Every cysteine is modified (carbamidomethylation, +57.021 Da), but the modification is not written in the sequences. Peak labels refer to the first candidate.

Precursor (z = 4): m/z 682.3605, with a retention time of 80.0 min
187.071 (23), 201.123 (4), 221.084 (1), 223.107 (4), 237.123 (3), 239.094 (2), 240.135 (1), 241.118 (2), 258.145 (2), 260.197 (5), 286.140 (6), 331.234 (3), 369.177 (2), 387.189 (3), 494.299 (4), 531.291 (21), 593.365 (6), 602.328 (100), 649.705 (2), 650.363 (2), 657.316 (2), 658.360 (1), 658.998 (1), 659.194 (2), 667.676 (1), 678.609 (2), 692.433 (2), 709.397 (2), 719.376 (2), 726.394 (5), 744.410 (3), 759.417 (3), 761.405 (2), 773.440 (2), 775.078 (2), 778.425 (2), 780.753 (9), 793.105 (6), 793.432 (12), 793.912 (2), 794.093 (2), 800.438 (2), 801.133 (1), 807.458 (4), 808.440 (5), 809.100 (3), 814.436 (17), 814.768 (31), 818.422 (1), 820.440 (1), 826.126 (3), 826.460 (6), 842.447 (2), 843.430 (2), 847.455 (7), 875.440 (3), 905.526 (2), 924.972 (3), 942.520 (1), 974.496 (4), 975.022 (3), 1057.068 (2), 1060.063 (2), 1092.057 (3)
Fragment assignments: b2 (187.071) | a3 (258.145) | y2 (260.197) | b3 (286.140) | y3 (331.234) | b4-H2O (369.177) | b4 (387.189) | y4 (494.299) | y5 (593.365) | y17(3+) (649.705) | y6 (692.433) | y13-NH3(2+) (719.376) | y19(3+) (726.394) | y20(3+) (780.753) | y7 (807.458) | y21(3+) (814.436) | y21(3+) M+1 (814.768) | b15-H2O(2+) (842.447) | y22(3+) (847.455) | y16(2+) (905.526)
Match: DAVTYTEHAKRKTVTAM[Oxidation]DVVYALK (secure, 99%)
PTMs: oxidation on M17 | Formula: C120H196N32O38S | Calculated mass: 2725.4109 Da | Precursor error: +0.7 ppm | Explained intensity: 37% | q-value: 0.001 | Precursor neutral mass: 2725.413 Da | Residues the ladder does not order: D1-A2, T6-E7, A9-M17, L23-K24

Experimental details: The sample was sourced from Mus musculus. Sample details: strain: Neuro2a; material: cells; genotype: Pdzd8-V5-TurboID knock-in; treatment: biotin; dose: 50 µM; time: 30 min; medium: DMEM complete; extract: streptavidin-enriched biotinylated peptides. The peptides come from proteins digested with trypsin. The instrument in this experiment was Q Exactive.